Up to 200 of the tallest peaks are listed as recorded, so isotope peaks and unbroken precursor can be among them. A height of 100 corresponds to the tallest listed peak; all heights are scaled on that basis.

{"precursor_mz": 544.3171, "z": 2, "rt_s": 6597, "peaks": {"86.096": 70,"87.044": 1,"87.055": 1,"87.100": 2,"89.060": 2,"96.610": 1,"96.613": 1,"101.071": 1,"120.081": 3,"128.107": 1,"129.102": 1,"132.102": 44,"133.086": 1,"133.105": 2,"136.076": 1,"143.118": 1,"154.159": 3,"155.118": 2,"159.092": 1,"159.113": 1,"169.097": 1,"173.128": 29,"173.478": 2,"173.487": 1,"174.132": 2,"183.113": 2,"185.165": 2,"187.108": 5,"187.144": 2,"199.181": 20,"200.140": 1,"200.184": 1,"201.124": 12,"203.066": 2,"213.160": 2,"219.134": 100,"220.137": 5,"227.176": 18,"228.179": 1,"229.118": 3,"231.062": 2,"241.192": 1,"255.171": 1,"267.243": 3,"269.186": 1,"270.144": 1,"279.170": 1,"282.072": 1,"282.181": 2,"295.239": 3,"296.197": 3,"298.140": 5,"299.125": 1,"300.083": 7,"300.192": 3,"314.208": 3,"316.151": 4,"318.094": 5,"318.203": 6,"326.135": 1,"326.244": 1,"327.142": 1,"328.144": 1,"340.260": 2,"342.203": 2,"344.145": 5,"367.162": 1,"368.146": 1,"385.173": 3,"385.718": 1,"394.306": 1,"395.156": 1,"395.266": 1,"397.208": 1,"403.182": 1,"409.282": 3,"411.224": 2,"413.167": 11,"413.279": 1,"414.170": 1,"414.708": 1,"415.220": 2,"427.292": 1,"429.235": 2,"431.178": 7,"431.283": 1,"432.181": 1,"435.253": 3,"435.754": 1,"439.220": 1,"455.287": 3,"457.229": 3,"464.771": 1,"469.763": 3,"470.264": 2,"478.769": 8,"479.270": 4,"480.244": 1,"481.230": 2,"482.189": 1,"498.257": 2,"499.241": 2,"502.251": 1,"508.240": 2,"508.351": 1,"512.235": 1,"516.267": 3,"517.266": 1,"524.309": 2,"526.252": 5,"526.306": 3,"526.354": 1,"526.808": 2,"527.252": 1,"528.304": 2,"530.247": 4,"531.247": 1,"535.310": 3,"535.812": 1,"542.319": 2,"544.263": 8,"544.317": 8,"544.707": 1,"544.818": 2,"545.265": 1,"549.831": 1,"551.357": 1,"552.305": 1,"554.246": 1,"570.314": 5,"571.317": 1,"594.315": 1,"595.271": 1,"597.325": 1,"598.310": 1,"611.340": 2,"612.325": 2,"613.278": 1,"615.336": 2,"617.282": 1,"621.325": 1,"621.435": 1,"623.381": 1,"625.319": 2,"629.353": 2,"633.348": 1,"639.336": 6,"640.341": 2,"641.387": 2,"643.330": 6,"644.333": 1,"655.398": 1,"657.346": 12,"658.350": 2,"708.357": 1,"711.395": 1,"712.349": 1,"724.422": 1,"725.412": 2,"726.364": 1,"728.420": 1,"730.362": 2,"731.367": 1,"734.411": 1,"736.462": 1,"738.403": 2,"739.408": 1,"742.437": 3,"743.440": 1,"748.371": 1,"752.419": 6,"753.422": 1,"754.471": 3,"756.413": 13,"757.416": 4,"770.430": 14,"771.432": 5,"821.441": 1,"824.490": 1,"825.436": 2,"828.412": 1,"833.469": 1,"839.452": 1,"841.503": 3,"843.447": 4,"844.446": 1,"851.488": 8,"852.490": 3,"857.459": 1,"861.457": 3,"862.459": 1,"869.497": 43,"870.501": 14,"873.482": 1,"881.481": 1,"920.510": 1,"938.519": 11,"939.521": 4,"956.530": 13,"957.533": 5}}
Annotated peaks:
86.096	immonium L/I
87.100	immonium L/I isotope
132.102	y_1+
133.105	y_1+ isotope
159.113	internal VS-CO
169.097	internal VS-H2O
185.165	internal LV-CO
187.108	internal VS
199.181	a_2+
200.184	a_2+ isotope
201.124	y_2-H2O+
203.066	internal DS
213.160	internal LV
219.134	y_2+
220.137	y_2+ isotope
227.176	b_2+
228.179	b_2+ isotope
229.118	internal LD
231.062	internal DD
298.140	internal DSL-H2O
300.083	internal DDS-H2O
300.192	y_3-H2O+
316.151	internal DSL
318.094	internal DDS
318.203	y_3+
340.260	b_3+
342.203	internal LLD
344.145	internal LDD
413.279	y_4-H2O+
415.220	internal DSLV
427.292	a_4+
431.178	internal LDDS
431.283	y_4+
432.181	internal LDDS isotope
455.287	b_4+
457.229	internal LLDD
535.310	p-H2O++
535.812	p-H2O++ isotope
542.319	a_5+
544.317	p++
544.818	p++ isotope
552.305	b_5-H2O+
570.314	b_5+
571.317	b_5+ isotope
615.336	y_6-H2O+
629.353	a_6+
633.348	y_6+
639.336	b_6-H2O+
640.341	b_6-H2O+ isotope
657.346	b_6+
658.350	b_6+ isotope
730.362	y_7-H2O+
731.367	y_7-H2O+ isotope
742.437	a_7+
743.440	a_7+ isotope
748.371	y_7+
752.419	b_7-H2O+
753.422	b_7-H2O+ isotope
770.430	b_7+
771.432	b_7+ isotope
841.503	a_8+
843.447	y_8-H2O+
844.446	y_8-H2O+ isotope
851.488	b_8-H2O+
852.490	b_8-H2O+ isotope
861.457	y_8+
862.459	y_8+ isotope
869.497	b_8+
870.501	b_8+ isotope
938.519	b_9-H2O+
939.521	b_9-H2O+ isotope
956.530	b_9+
957.533	b_9+ isotope
Peptide call: LLLDDSLVSI, probability 0.99
PTMs: none
Error: +2.2 ppm
Explained intensity: 68%
Bond coverage: 8 of 9
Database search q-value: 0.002
From protein: Peroxiredoxin-5, mitochondrial (PRDX5, P30044)
Protein positions: 163-172
Protein's organism: Homo sapiens

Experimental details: The sample analysed here came from Homo sapiens. Recorded for this sample: run type: fraction series; strain: SK-N-MC expressing HLA-A*02:01; material: cells; health: Ewing sarcoma; treatment: interferon gamma; dose: 100 IU/mL; time: 24 h; extract: HLA class I peptides (bb7.2 immunoprecipitation); fraction: 6. The spectra come from peptides that were not subjected to protease digestion. Recorded with HCD fragmentation (instrument: Orbitrap Fusion).